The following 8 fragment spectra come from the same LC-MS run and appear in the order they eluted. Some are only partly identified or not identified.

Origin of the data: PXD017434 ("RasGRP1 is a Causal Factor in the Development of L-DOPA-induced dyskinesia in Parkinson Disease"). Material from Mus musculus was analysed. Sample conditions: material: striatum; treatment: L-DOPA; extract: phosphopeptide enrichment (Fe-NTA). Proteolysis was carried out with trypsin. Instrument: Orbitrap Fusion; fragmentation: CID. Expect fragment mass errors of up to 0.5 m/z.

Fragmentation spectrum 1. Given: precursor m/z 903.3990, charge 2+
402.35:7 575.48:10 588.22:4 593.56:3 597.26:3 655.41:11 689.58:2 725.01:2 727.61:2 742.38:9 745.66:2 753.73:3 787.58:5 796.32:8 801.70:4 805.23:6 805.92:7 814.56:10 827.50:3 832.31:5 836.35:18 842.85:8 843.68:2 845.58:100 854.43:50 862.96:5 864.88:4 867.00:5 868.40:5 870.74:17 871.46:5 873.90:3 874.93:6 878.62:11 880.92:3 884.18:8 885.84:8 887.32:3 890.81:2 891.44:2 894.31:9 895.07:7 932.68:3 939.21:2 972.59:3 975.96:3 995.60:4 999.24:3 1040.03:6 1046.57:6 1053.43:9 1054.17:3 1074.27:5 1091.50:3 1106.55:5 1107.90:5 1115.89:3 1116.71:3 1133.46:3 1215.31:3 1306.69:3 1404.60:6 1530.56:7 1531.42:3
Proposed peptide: [TMT6plex]-TAPSS[Phospho]PLTS[Phospho]PSDTR
Confidence: more likely than not
Runners-up: [TMT6plex]-TAPS[Phospho]SPLTS[Phospho]PSDTR (less likely); [TMT6plex]-TAPSS[Phospho]PLT[Phospho]SPSDTR (less likely)
The site of the modification is ambiguous.
Source protein: Testis-expressed protein 2 (Tex2, Q6ZPJ0)
Location: 261-274
Organism: Mus musculus
Fragment matches, assuming the first:
402.35 7 b2+
575.48 10 y5+
588.22 4 n/a
593.56 3 n/a
597.26 3 n/a
655.41 11 b5-H3PO4+
689.58 2 n/a
725.01 2 n/a
727.61 2 n/a
742.38 9 y6+
745.66 2 n/a
753.73 3 n/a
787.58 5 n/a
796.32 8 n/a
801.70 4 n/a
805.23 6 n/a
805.92 7 n/a
814.56 10 n/a
827.50 3 n/a
832.31 5 b6-H2O+
836.35 18 n/a
842.85 8 n/a
843.68 2 n/a
845.58 100 n/a
854.43 50 precursor-H3PO4++
862.96 5 n/a
864.88 4 n/a
867.00 5 n/a
868.40 5 n/a
870.74 17 n/a
871.46 5 n/a
873.90 3 n/a
874.93 6 n/a
878.62 11 n/a
880.92 3 n/a
884.18 8 n/a
885.84 8 n/a
887.32 3 n/a
890.81 2 n/a
891.44 2 n/a
894.31 9 precursor-H2O++
895.07 7 n/a
932.68 3 n/a
939.21 2 n/a
972.59 3 n/a
975.96 3 n/a
995.60 4 n/a
999.24 3 n/a
1040.03 6 n/a
1046.57 6 b8-H2O+
1053.43 9 y9+
1054.17 3 n/a
1074.27 5 n/a
1091.50 3 n/a
1106.55 5 n/a
1107.90 5 n/a
1115.89 3 n/a
1116.71 3 n/a
1133.46 3 b9-H3PO4+
1215.31 3 n/a
1306.69 3 y12-H3PO4+
1404.60 6 y12+
1530.56 7 b12+
1531.42 3 b12+ M+1

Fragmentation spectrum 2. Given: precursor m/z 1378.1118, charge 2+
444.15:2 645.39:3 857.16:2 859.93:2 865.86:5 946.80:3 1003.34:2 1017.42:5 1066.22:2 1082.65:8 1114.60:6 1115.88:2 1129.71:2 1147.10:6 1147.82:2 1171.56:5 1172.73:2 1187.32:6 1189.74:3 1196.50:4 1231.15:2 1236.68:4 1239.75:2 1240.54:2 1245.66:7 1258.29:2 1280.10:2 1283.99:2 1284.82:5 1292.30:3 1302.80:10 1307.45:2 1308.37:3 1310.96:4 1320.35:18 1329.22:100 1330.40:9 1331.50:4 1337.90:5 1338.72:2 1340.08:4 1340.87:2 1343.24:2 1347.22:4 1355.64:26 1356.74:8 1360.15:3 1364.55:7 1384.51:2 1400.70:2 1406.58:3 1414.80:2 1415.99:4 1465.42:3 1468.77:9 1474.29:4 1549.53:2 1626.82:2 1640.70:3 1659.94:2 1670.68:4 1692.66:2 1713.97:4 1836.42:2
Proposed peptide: [TMT6plex]-TLSQS[Phospho]SESGTLPSGPPGHTMEVSC[Carbamidomethyl]
Confidence: less likely
Runners-up: [TMT6plex]-TLSQSS[Phospho]ESGTLPSGPPGHTMEVSC[Carbamidomethyl] (less likely); [TMT6plex]-TLS[Phospho]QSSESGTLPSGPPGHTMEVSC[Carbamidomethyl] (less likely); [TMT6plex]-TLSQSSES[Phospho]GTLPSGPPGHTMEVSC[Carbamidomethyl] (less likely)
The site of the modification is ambiguous.
Source protein: Protein NDRG2 (Ndrg2, Q9QYG0)
Location: 348-371
Organism: Mus musculus
Fragment matches, assuming the first:
444.15 2 n/a
645.39 3 n/a
857.16 2 n/a
859.93 2 n/a
865.86 5 n/a
946.80 3 n/a
1003.34 2 n/a
1017.42 5 y9+
1066.22 2 n/a
1082.65 8 b20-H3PO4++
1114.60 6 y10+
1115.88 2 n/a
1129.71 2 n/a
1147.10 6 b21-H3PO4++
1147.82 2 n/a
1171.56 5 y11+
1172.73 2 y11+ M+1
1187.32 6 n/a
1189.74 3 b10-H3PO4+
1196.50 4 n/a
1231.15 2 n/a
1236.68 4 n/a
1239.75 2 n/a
1240.54 2 y12-H2O+
1245.66 7 n/a
1258.29 2 n/a
1280.10 2 n/a
1283.99 2 n/a
1284.82 5 n/a
1292.30 3 n/a
1302.80 10 b11-H3PO4+
1307.45 2 n/a
1308.37 3 n/a
1310.96 4 n/a
1320.35 18 n/a
1329.22 100 precursor-H3PO4++
1330.40 9 n/a
1331.50 4 n/a
1337.90 5 n/a
1338.72 2 n/a
1340.08 4 n/a
1340.87 2 n/a
1343.24 2 n/a
1347.22 4 n/a
1355.64 26 y13+
1356.74 8 y13+ M+1
1360.15 3 n/a
1364.55 7 n/a
1384.51 2 n/a
1400.70 2 b11+
1406.58 3 n/a
1414.80 2 n/a
1415.99 4 n/a
1465.42 3 n/a
1468.77 9 y14+
1474.29 4 n/a
1549.53 2 n/a
1626.82 2 y16+
1640.70 3 n/a
1659.94 2 n/a
1670.68 4 n/a
1692.66 2 n/a
1713.97 4 y17+
1836.42 2 n/a

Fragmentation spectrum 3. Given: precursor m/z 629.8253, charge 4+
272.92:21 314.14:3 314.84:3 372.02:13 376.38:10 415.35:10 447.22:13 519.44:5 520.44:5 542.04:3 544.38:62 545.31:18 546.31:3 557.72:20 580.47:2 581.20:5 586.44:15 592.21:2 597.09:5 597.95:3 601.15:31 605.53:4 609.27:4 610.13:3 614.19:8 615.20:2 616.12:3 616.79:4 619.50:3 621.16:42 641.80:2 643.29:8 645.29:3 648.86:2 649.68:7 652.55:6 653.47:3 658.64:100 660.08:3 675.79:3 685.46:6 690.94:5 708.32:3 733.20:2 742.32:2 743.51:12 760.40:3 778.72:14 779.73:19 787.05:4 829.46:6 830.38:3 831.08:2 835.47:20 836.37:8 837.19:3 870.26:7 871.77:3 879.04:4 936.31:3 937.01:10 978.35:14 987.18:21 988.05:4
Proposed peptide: [TMT6plex]-TRPGSFQSLS[Phospho]DALSDTPAK[TMT6plex]
Confidence: more likely than not
Runners-up: [TMT6plex]-TRPGSFQS[Phospho]LSDALSDTPAK[TMT6plex] (less likely)
The site of the modification is ambiguous.
Source protein: Spermatogenesis-defective protein 39 homolog (Vipas39, Q8BGQ1)
Location: 115-133
Organism: Mus musculus
Fragment matches, assuming the first:
272.92 21 y3++
314.14 3 n/a
314.84 3 n/a
372.02 13 n/a
376.38 10 y1+
415.35 10 n/a
447.22 13 y2+
519.44 5 n/a
520.44 5 n/a
542.04 3 n/a
544.38 62 y3+
545.31 18 y3+ M+1
546.31 3 n/a
557.72 20 n/a
580.47 2 n/a
581.20 5 n/a
586.44 15 n/a
592.21 2 n/a
597.09 5 n/a
597.95 3 n/a
601.15 31 n/a
605.53 4 n/a
609.27 4 n/a
610.13 3 n/a
614.19 8 n/a
615.20 2 n/a
616.12 3 n/a
616.79 4 n/a
619.50 3 n/a
621.16 42 n/a
641.80 2 n/a
643.29 8 n/a
645.29 3 y4+
648.86 2 n/a
649.68 7 n/a
652.55 6 n/a
653.47 3 n/a
658.64 100 n/a
660.08 3 n/a
675.79 3 n/a
685.46 6 n/a
690.94 5 n/a
708.32 3 n/a
733.20 2 n/a
742.32 2 n/a
743.51 12 b11++ or y5-NH3+
760.40 3 y5+
778.72 14 b12++
779.73 19 n/a
787.05 4 n/a
829.46 6 n/a
830.38 3 n/a
831.08 2 n/a
835.47 20 b13++
836.37 8 n/a
837.19 3 n/a
870.26 7 n/a
871.77 3 n/a
879.04 4 b14++
936.31 3 n/a
937.01 10 n/a
978.35 14 b16-H2O++ or b16-NH3++
987.18 21 b16++
988.05 4 n/a

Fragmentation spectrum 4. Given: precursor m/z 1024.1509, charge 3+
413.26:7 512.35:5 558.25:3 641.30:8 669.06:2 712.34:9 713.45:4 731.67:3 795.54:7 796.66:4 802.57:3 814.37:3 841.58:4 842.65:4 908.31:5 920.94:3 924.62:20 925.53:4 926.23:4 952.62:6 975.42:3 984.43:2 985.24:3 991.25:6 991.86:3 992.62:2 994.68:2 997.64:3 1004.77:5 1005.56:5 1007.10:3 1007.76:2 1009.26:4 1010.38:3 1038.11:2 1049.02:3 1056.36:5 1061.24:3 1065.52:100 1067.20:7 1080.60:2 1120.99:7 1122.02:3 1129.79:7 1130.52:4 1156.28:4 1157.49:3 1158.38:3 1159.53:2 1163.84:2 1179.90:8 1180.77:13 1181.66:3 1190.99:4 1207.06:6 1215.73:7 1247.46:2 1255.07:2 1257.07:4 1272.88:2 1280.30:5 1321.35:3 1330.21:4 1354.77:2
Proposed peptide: [Acetyl]-ATVVVEATEPEPSGSIGNPAASTS[Phospho]PSLSHR
Confidence: about even
Runners-up: [Acetyl]-ATVVVEATEPEPSGSIGNPAASTSPSLS[Phospho]HR (less likely); [Acetyl]-ATVVVEATEPEPSGSIGNPAASTSPS[Phospho]LSHR (less likely); [Acetyl]-ATVVVEATEPEPSGSIGNPAAS[Phospho]TSPSLSHR (less likely)
The site of the modification is ambiguous.
Source protein: Microtubule-associated protein 1B (Map1b, P14873)
Location: 2-31
Organism: Mus musculus
Fragment matches, assuming the first:
413.26 7 b4+
512.35 5 n/a
558.25 3 n/a
641.30 8 b6+
669.06 2 n/a
712.34 9 b7+
713.45 4 b7+ M+1
731.67 3 n/a
795.54 7 n/a
796.66 4 n/a
802.57 3 n/a
814.37 3 n/a
841.58 4 n/a
842.65 4 n/a
908.31 5 n/a
920.94 3 n/a
924.62 20 b9-H2O+
925.53 4 b9-H2O+ M+1
926.23 4 n/a
952.62 6 n/a
975.42 3 n/a
984.43 2 n/a
985.24 3 n/a
991.25 6 n/a
991.86 3 n/a
992.62 2 n/a
994.68 2 n/a
997.64 3 n/a
1004.77 5 n/a
1005.56 5 n/a
1007.10 3 n/a
1007.76 2 n/a
1009.26 4 n/a
1010.38 3 n/a
1038.11 2 n/a
1049.02 3 n/a
1056.36 5 n/a
1061.24 3 n/a
1065.52 100 n/a
1067.20 7 n/a
1080.60 2 y22-H3PO4++
1120.99 7 n/a
1122.02 3 n/a
1129.79 7 n/a
1130.52 4 n/a
1156.28 4 n/a
1157.49 3 n/a
1158.38 3 n/a
1159.53 2 n/a
1163.84 2 n/a
1179.90 8 y23++
1180.77 13 n/a
1181.66 3 n/a
1190.99 4 n/a
1207.06 6 n/a
1215.73 7 y24++
1247.46 2 n/a
1255.07 2 n/a
1257.07 4 n/a
1272.88 2 n/a
1280.30 5 n/a
1321.35 3 n/a
1330.21 4 n/a
1354.77 2 n/a

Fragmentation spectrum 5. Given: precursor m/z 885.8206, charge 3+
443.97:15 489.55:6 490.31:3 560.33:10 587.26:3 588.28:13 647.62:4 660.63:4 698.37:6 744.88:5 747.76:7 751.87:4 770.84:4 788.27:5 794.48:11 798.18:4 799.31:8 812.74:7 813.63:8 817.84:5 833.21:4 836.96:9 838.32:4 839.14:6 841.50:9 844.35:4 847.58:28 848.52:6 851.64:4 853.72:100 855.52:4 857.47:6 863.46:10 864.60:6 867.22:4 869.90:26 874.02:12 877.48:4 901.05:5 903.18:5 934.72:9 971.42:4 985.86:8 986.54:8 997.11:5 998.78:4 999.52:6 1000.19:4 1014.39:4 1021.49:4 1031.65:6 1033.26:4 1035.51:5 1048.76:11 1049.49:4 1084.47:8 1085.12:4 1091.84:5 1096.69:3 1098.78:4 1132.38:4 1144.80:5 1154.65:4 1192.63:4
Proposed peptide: [TMT6plex]-K[TMT6plex]ETS[Phospho]PETSLIQDEVALK[TMT6plex]
Confidence: more likely than not
Runners-up: [TMT6plex]-K[TMT6plex]ETSPETS[Phospho]LIQDEVALK[TMT6plex] (less likely); [TMT6plex]-K[TMT6plex]ET[Phospho]SPETSLIQDEVALK[TMT6plex] (less likely); [TMT6plex]-K[TMT6plex]ETSPET[Phospho]SLIQDEVALK[TMT6plex] (less likely)
The site of the modification is ambiguous.
Source protein: Microtubule-associated protein 2 (Map2, P20357)
Location: 1158-1174
Organism: Mus musculus
Fragment matches, assuming the first:
443.97 15 b4-H3PO4++
489.55 6 y2+
490.31 3 n/a
560.33 10 y3+
587.26 3 n/a
588.28 13 n/a
647.62 4 n/a
660.63 4 n/a
698.37 6 n/a
744.88 5 n/a
747.76 7 n/a
751.87 4 n/a
770.84 4 n/a
788.27 5 n/a
794.48 11 n/a
798.18 4 n/a
799.31 8 n/a
812.74 7 n/a
813.63 8 n/a
817.84 5 n/a
833.21 4 n/a
836.96 9 y13++
838.32 4 n/a
839.14 6 n/a
841.50 9 n/a
844.35 4 n/a
847.58 28 n/a
848.52 6 n/a
851.64 4 n/a
853.72 100 n/a
855.52 4 n/a
857.47 6 n/a
863.46 10 n/a
864.60 6 n/a
867.22 4 n/a
869.90 26 n/a
874.02 12 n/a
877.48 4 n/a
901.05 5 n/a
903.18 5 n/a
934.72 9 b12++
971.42 4 n/a
985.86 8 n/a
986.54 8 n/a
997.11 5 n/a
998.78 4 n/a
999.52 6 n/a
1000.19 4 n/a
1014.39 4 n/a
1021.49 4 n/a
1031.65 6 y7+
1033.26 4 n/a
1035.51 5 n/a
1048.76 11 b14++
1049.49 4 n/a
1084.47 8 n/a
1085.12 4 n/a
1091.84 5 b16-H3PO4++
1096.69 3 n/a
1098.78 4 n/a
1132.38 4 n/a
1144.80 5 y8+
1154.65 4 n/a
1192.63 4 b6-H2O+

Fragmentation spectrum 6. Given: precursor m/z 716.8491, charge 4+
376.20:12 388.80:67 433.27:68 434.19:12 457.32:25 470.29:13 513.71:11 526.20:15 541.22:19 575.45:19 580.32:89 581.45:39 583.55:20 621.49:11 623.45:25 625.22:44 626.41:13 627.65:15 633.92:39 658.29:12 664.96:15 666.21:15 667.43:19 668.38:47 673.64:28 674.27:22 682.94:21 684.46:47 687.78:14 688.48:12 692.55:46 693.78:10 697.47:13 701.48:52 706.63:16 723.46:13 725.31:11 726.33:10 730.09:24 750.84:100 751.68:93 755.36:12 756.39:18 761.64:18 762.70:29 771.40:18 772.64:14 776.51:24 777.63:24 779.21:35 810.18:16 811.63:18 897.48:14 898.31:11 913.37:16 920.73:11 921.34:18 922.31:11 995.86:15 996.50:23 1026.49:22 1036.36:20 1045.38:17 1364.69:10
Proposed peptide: [TMT6plex]-EDSPLGS[Phospho]PGSQPGTPDEQPVFGK[TMT6plex]
Confidence: more likely than not
Runners-up: [TMT6plex]-EDS[Phospho]PLGSPGSQPGTPDEQPVFGK[TMT6plex] (less likely)
The site of the modification is ambiguous.
Source protein: Ermin (Ermn, Q5EBJ4)
Location: 221-243
Organism: Mus musculus
Fragment matches, assuming the first:
376.20 12 y1+
388.80 67 y5++
433.27 68 y2+
434.19 12 y2+ M+1
457.32 25 n/a
470.29 13 n/a
513.71 11 n/a
526.20 15 n/a
541.22 19 n/a
575.45 19 n/a
580.32 89 y3+
581.45 39 y3+ M+1
583.55 20 n/a
621.49 11 n/a
623.45 25 y9++
625.22 44 n/a
626.41 13 n/a
627.65 15 n/a
633.92 39 b11-H3PO4++
658.29 12 b4+
664.96 15 n/a
666.21 15 n/a
667.43 19 n/a
668.38 47 n/a
673.64 28 n/a
674.27 22 n/a
682.94 21 b11++
684.46 47 n/a
687.78 14 n/a
688.48 12 n/a
692.55 46 precursor-H3PO4++++
693.78 10 n/a
697.47 13 n/a
701.48 52 n/a
706.63 16 n/a
723.46 13 n/a
725.31 11 n/a
726.33 10 n/a
730.09 24 n/a
750.84 100 y12++
751.68 93 n/a
755.36 12 n/a
756.39 18 n/a
761.64 18 b14-H3PO4++
762.70 29 n/a
771.40 18 b5+
772.64 14 n/a
776.51 24 y5+
777.63 24 n/a
779.21 35 n/a
810.18 16 n/a
811.63 18 n/a
897.48 14 b7-H3PO4+
898.31 11 n/a
913.37 16 n/a
920.73 11 n/a
921.34 18 n/a
922.31 11 n/a
995.86 15 b18-H3PO4++
996.50 23 n/a
1026.49 22 n/a
1036.36 20 n/a
1045.38 17 n/a
1364.69 10 b11+

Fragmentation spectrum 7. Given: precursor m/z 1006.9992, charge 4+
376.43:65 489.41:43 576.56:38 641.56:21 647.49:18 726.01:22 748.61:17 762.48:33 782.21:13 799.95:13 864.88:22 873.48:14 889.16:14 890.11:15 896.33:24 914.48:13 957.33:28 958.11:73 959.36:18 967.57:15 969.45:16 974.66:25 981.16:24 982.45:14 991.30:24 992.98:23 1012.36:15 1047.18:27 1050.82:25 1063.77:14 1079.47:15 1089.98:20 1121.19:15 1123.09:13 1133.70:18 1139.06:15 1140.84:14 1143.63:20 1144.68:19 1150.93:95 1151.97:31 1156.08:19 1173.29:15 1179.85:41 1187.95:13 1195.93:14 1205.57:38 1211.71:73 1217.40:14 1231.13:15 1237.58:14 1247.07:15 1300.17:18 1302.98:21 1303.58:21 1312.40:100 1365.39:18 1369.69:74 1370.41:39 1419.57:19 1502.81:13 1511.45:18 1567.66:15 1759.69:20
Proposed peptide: [TMT6plex]-YLELPPRPSPESSES[Phospho]DWETLDPSVLEDASLK[TMT6plex]
Confidence: less likely
Runners-up: [TMT6plex]-YLELPPRPS[Phospho]PESSESDWETLDPSVLEDASLK[TMT6plex] (less likely); [TMT6plex]-YLELPPRPSPESSESDWET[Phospho]LDPSVLEDASLK[TMT6plex] (less likely); [TMT6plex]-YLELPPRPSPESS[Phospho]ESDWETLDPSVLEDASLK[TMT6plex] (less likely)
The site of the modification is ambiguous.
Fragment matches, assuming the first:
376.43 65 y1+
489.41 43 y2+
576.56 38 y3+
641.56 21 n/a
647.49 18 y4+
726.01 22 n/a
748.61 17 b4+
762.48 33 y5+
782.21 13 n/a
799.95 13 n/a
864.88 22 n/a
873.48 14 y6-H2O+ or y14++
889.16 14 n/a
890.11 15 n/a
896.33 24 n/a
914.48 13 n/a
957.33 28 n/a
958.11 73 n/a
959.36 18 n/a
967.57 15 n/a
969.45 16 n/a
974.66 25 n/a
981.16 24 b15-H2O++
982.45 14 n/a
991.30 24 n/a
992.98 23 n/a
1012.36 15 n/a
1047.18 27 n/a
1050.82 25 n/a
1063.77 14 n/a
1079.47 15 n/a
1089.98 20 n/a
1121.19 15 n/a
1123.09 13 y18-H3PO4++
1133.70 18 n/a
1139.06 15 n/a
1140.84 14 b17++
1143.63 20 n/a
1144.68 19 n/a
1150.93 95 n/a
1151.97 31 n/a
1156.08 19 b18-H3PO4++
1173.29 15 n/a
1179.85 41 n/a
1187.95 13 n/a
1195.93 14 b8+
1205.57 38 n/a
1211.71 73 y30+++
1217.40 14 n/a
1231.13 15 n/a
1237.58 14 n/a
1247.07 15 n/a
1300.17 18 n/a
1302.98 21 n/a
1303.58 21 n/a
1312.40 100 b20++
1365.39 18 n/a
1369.69 74 b21++
1370.41 39 n/a
1419.57 19 n/a
1502.81 13 n/a
1511.45 18 b24++
1567.66 15 n/a
1759.69 20 n/a

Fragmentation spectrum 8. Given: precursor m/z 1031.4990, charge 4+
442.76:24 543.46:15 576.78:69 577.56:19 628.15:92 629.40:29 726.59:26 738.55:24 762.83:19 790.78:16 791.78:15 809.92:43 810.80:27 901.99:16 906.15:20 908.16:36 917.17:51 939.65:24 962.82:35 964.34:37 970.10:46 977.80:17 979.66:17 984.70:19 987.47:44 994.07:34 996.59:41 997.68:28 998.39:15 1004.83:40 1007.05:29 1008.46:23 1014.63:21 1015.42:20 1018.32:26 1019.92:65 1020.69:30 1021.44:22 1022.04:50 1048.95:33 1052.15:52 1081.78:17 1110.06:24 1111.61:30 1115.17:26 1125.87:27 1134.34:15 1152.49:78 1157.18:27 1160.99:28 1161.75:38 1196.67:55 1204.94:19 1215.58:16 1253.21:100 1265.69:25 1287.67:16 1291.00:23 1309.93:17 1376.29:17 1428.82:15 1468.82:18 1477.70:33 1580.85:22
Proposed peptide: [TMT6plex]-TLYEEAEEASDISQQVANLAIS[Phospho]PTTPGPSWPGDALR
Confidence: about even
Runners-up: [TMT6plex]-TLYEEAEEASDISQQVANLAISPTT[Phospho]PGPSWPGDALR (less likely)
The site of the modification is ambiguous.
Source protein: Neurochondrin (Ncdn, Q9Z0E0)
Location: 427-462
Organism: Mus musculus
Fragment matches, assuming the first:
442.76 24 n/a
543.46 15 n/a
576.78 69 y11++
577.56 19 n/a
628.15 92 y6+
629.40 29 n/a
726.59 26 n/a
738.55 24 n/a
762.83 19 n/a
790.78 16 n/a
791.78 15 n/a
809.92 43 y15++
810.80 27 n/a
901.99 16 y17++
906.15 20 n/a
908.16 36 n/a
917.17 51 n/a
939.65 24 n/a
962.82 35 n/a
964.34 37 n/a
970.10 46 n/a
977.80 17 n/a
979.66 17 n/a
984.70 19 n/a
987.47 44 n/a
994.07 34 n/a
996.59 41 n/a
997.68 28 n/a
998.39 15 y9+
1004.83 40 n/a
1007.05 29 n/a
1008.46 23 n/a
1014.63 21 n/a
1015.42 20 n/a
1018.32 26 n/a
1019.92 65 n/a
1020.69 30 n/a
1021.44 22 n/a
1022.04 50 n/a
1048.95 33 n/a
1052.15 52 n/a
1081.78 17 n/a
1110.06 24 n/a
1111.61 30 n/a
1115.17 26 n/a
1125.87 27 n/a
1134.34 15 y11-H2O+
1152.49 78 y11+
1157.18 27 n/a
1160.99 28 b19++
1161.75 38 n/a
1196.67 55 b20++
1204.94 19 n/a
1215.58 16 n/a
1253.21 100 b21++
1265.69 25 n/a
1287.67 16 b22-H3PO4++
1291.00 23 n/a
1309.93 17 n/a
1376.29 17 b23-H2O++
1428.82 15 n/a
1468.82 18 n/a
1477.70 33 n/a
1580.85 22 y31-H3PO4++ or b12+